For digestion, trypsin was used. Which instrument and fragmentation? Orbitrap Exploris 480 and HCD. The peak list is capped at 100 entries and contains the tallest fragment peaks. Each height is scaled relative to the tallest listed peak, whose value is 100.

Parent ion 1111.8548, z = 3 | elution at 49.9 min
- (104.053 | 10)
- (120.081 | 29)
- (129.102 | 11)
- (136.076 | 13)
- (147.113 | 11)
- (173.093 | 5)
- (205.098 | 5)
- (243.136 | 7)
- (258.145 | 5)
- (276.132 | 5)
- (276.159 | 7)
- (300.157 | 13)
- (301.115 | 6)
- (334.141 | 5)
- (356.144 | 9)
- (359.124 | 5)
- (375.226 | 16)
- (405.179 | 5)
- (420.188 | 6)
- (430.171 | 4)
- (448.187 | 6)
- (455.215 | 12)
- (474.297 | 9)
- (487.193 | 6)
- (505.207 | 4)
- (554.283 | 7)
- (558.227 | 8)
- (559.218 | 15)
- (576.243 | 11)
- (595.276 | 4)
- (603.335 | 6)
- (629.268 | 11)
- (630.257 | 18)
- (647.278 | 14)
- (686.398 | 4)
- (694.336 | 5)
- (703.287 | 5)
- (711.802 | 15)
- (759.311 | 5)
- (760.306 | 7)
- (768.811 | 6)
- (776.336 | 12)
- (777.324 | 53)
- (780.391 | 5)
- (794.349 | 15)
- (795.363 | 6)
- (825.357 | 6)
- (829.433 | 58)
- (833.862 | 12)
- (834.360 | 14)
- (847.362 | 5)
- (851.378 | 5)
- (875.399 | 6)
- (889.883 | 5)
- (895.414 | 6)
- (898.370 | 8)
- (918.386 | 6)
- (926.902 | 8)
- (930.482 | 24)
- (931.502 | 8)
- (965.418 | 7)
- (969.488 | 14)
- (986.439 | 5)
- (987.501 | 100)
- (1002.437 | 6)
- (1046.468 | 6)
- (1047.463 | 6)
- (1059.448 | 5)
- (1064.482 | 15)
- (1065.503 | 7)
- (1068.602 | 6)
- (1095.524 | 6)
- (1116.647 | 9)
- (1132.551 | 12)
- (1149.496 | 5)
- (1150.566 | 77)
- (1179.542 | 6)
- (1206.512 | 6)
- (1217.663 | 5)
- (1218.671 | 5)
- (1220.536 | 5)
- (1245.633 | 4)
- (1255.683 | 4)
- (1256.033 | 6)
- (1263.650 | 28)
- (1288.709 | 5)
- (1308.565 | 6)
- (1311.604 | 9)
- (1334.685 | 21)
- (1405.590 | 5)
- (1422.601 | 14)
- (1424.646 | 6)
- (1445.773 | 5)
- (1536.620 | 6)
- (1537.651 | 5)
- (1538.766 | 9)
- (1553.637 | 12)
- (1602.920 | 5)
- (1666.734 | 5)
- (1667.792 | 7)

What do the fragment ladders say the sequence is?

The precursor at m/z 1111.8548 with charge 3+ has a neutral mass of 3332.543 Da.

y series, C-terminal end first, starting from the mass of water plus a proton (19.018):
y1 147.113: +128.095 = K
y2 276.159: +129.046 = E
y3 375.226: +99.067 = V
y4 474.297: +99.071 = V
y5 603.335: +129.038 = E
y7 829.433: +226.098 = perhaps E + P (order unknown)
y8 930.482: +101.049 = T
y9 987.501: +57.019 = G
y10 1150.566: +163.065 = Y
y11 1263.650: +113.084 = L/I
y12 1334.685: +71.035 = A
y14 1538.766: +204.081 = perhaps F + G (order unknown)
Beyond the last y ion, up to the whole peptide (MH+): 1794.78 = residues not identified by this step

b ladder, read from the N-terminal end, beginning with a proton (1.007):
b? 301.115: +300.108 = perhaps H + Y, or N + W (order unknown)
b? 448.187: +147.072 = F
b? 505.207: +57.020 = G
b? 576.243: +71.036 = A
b? 647.278: +71.035 = A
b? 794.349: +147.071 = F
b? 851.378: +57.029 = G
b? 965.418: +114.040 = N
b? 1064.482: +99.064 = V
b? 1308.565: +244.083 = perhaps D + E, or M(+15.99) + P (order unknown)
b? 1422.601: +114.036 = N
b? 1553.637: +131.036 = M
b? 1666.734: +113.097 = L/I

The complement of y 1538.766 lies 129.06 from b 1666.734: E

Partial sequence: <300.108>FGAAFGNV<244.083>NMLE<204.081>ALYGT<226.098>EVVEK. Mass does not tell L from I, so L stands for either.

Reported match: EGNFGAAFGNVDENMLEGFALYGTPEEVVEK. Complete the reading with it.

The gap of 300.108 is EGN, calculated 300.107.
The gap of 244.083 is DE, calculated 244.070.
The gap of 204.081 is GF, calculated 204.090.
The gap of 226.098 is PE, calculated 226.095.
Whole peptide: calculated 3332.518 Da, measured 3332.543.

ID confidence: 0.99
Peak assignments: 104.053 is M immonium | 120.081 is F immonium | 129.102 is y1-H2O | 136.076 is Y immonium | 147.113 is y1 | 205.098 is FG internal | 243.136 is LE internal | 258.145 is y2-H2O | 276.159 is y2 | 300.157 is LEG internal | 301.115 is b3 | 334.141 is EGF internal | 356.144 is PEE internal | 359.124 is DEN internal | 375.226 is y3 | 405.179 is EGFA internal | 420.188 is a4 | 430.171 is b4-H2O | 448.187 is b4 | 455.215 is PEEV internal | 474.297 is y4 | 487.193 is b5-H2O | 505.207 is b5 | 554.283 is PEEVV internal | 558.227 is b6-H2O | 559.218 is b6-NH3 | 576.243 is b6 | 603.335 is y5 | 629.268 is b7-H2O | 630.257 is b7-NH3 | 647.278 is b7 | 776.336 is b8-H2O | 777.324 is b8-NH3 | 794.349 is b8 | 829.433 is y7 | 851.378 is b9 | 930.482 is y8 | 965.418 is b10 | 969.488 is y9-H2O | 987.501 is y9 | 1046.468 is b11-H2O | 1047.463 is b11-NH3 | 1064.482 is b11 | 1132.551 is y10-H2O | 1150.566 is y10 | 1245.633 is y11-H2O | 1263.650 is y11 | 1308.565 is b13 | 1334.685 is y12 | 1405.590 is b14-NH3 | 1422.601 is b14 | 1536.620 is b15-NH3 | 1538.766 is y14 | 1553.637 is b15 | 1666.734 is b16